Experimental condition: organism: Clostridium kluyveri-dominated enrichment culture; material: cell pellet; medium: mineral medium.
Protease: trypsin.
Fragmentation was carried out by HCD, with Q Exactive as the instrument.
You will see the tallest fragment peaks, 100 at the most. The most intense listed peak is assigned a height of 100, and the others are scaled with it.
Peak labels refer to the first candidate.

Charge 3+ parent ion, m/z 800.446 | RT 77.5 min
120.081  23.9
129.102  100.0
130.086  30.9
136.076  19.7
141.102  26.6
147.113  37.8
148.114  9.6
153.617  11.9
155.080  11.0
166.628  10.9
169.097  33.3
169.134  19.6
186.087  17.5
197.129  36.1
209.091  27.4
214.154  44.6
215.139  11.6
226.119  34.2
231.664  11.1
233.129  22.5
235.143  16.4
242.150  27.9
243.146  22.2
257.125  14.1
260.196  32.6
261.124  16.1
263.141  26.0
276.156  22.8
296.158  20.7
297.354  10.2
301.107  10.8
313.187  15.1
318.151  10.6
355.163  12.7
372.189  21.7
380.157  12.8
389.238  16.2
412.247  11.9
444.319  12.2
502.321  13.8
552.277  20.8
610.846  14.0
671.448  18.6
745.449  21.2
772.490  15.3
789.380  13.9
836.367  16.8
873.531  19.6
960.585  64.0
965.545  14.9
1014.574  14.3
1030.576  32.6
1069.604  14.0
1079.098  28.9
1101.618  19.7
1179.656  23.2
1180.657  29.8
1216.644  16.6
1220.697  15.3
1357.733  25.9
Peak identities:
y(1) +K: 147.113
y(2) +L: 260.196
y(4) +AI: 444.319
y(7) +GGI: 671.448
y(8) +T: 772.490
y(9) +T: 873.531
y(10) +S: 960.585
y(12) +PY: 1220.697
y(12)++: 610.846
y(19)++: 1014.574
y(20)++ +E: 1079.098
b(2) +NK: 243.146
b(3) +E: 372.189
b(10): 1179.656
y(1)-H2O: 129.102
y(1)-NH3: 130.086
b(2)-NH3: 226.119
b(3)-NH3: 355.163
int(GIA): 242.150
imm(Y): 136.076
y(1) isotope: 148.114
b(10) isotope: 1180.657
Proposed peptides:
#1 NKEVIRPVENPYSTTGGIAILK, fairly high
PTMs: none
Calculated monoisotopic mass: 2398.3220 Da
Backbone bonds with an ion: 10 of 21
Precursor neutral mass: 2398.316 Da
Residues the ladder does not order: N1-K2, V4-N10, P11-Y12, G16-I18, A19-I20